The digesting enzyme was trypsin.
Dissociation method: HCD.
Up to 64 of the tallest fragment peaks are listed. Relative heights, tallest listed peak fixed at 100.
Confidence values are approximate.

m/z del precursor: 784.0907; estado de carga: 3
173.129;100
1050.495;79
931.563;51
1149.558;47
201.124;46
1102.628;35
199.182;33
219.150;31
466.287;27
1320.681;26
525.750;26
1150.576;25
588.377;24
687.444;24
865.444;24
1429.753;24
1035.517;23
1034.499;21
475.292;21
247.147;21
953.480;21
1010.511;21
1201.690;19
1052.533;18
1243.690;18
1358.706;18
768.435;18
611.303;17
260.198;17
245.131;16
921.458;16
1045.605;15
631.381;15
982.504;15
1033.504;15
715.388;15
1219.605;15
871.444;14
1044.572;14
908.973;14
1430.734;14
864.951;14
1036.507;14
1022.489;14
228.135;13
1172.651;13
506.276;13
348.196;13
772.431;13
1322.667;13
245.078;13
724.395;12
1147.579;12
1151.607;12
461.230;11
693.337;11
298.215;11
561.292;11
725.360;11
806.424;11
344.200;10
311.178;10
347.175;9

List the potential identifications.
#1 YRPEFLDEVVGNPFVINTLK (0.99)

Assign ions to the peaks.
y2 (260.198), int. PFV (344.200), b5 2+ (347.175), b7 2+ (461.230), y8 2+ (466.287), y4 (475.292), b8 2+ (525.750), y5 (588.377), y6 (687.444), b5 (693.337), b6 (806.424), b7 (921.458), y8 (931.563), y9 (1045.605), b8 (1050.495), y10 (1102.628), b9 (1149.558), y11 (1201.690)
Probably co-isolated: TVMGFSGELADAQYLHELLTR/3 at m/z 784.40, with b2 (201.124), y5 (631.381), y9 (1172.651), y10 (1243.690), y11 (1358.706), y12 (1429.753)